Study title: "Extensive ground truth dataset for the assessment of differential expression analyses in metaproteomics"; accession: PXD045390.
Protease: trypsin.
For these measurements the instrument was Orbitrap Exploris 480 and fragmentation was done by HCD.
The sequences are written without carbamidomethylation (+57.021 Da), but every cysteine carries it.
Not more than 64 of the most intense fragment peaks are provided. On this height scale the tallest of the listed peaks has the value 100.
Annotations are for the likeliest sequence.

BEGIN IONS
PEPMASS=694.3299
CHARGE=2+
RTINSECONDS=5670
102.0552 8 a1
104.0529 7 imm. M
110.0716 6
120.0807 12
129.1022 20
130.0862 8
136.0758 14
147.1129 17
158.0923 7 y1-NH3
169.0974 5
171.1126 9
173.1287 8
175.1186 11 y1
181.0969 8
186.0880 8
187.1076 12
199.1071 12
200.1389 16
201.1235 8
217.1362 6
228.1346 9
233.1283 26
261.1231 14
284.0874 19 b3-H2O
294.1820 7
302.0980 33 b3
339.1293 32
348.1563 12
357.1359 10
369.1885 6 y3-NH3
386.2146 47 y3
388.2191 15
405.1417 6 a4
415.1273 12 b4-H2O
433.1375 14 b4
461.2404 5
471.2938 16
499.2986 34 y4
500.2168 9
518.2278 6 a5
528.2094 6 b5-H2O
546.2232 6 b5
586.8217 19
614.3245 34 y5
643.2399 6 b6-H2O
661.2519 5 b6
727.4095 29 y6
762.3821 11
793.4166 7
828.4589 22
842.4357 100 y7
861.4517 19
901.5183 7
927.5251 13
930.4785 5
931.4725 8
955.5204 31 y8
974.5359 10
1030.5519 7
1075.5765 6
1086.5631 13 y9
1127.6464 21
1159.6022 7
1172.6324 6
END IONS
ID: EGDMIDIDIPNR (very strong, 99%)
Modifications: none; Elemental formula: C57H94N16O22S; Precursor error: +0.2 ppm; Bonds covered: 8 of 11; Neutral mass: 1386.645 Da
Likely also present: DVPTIVNLM(ox)PSGK (2+), giving 147.1129 (y1); 388.2191 (y4); 762.3821 (y7); 861.4517 (y8); 974.5359 (y9); 1075.5765 (y10); 1172.6324 (y11)